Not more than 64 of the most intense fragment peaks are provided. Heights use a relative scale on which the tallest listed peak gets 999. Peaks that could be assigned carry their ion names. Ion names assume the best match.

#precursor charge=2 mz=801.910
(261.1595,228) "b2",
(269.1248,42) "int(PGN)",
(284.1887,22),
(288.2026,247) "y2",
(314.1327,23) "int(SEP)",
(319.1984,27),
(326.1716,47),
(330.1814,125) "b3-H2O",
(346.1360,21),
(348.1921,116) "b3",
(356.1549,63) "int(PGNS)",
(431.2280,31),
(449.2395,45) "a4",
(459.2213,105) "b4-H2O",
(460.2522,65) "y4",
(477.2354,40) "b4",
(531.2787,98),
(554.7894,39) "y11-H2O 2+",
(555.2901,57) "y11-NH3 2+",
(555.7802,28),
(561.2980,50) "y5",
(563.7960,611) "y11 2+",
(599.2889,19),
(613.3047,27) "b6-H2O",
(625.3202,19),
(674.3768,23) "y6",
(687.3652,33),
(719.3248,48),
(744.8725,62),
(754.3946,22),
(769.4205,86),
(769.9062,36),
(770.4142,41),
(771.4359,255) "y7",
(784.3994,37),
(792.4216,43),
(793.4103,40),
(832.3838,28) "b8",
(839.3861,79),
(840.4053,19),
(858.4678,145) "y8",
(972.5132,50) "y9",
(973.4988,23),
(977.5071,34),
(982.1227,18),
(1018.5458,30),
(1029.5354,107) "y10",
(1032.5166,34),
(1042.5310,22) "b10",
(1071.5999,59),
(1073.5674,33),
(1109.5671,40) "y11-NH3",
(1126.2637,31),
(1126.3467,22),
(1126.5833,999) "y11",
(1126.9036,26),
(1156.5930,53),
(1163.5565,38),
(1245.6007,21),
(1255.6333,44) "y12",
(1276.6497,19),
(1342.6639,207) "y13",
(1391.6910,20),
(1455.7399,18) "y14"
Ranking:
1) FLSEPGNSPLTGDLR: 99%
Modifications: none
Chemical formula: C70H111N19O24
Monoisotopic mass: 1601.8049 Da
Intensity explained: 74%
Neutral mass: 1601.805 Da
Order not shown by the fragments: G12-D13, L14-R15

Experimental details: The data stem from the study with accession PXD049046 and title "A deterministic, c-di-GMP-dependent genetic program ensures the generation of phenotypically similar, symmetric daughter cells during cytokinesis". Taxon: Myxococcus xanthus. enzyme=trypsin. The fragmentation method was HCD, and the measurements were made on Orbitrap Exploris 480.